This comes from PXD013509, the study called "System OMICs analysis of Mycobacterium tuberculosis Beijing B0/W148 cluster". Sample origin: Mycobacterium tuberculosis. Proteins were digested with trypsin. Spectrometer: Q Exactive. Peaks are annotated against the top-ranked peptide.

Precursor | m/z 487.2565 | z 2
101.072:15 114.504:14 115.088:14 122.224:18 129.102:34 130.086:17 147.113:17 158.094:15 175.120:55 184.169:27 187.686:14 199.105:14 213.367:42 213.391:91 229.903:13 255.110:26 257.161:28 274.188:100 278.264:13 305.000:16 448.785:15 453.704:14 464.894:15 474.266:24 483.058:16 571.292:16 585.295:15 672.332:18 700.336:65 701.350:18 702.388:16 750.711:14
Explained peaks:
274.188 y2
700.336 b6
175.120 y1
257.161 y2-NH3
255.110 b2-NH3
474.266 y4
571.292 b5
702.388 y6
158.094 y1-NH3
Plausible peptides: {"DREVAEVR": 0.99}
Mods: none
Formula: C39H68N14O15
Intensity explained: 42%
Cleavages seen: 5 of 7
Source protein: Chaperone protein DnaJ 2 (dnaJ2, P9WNV7)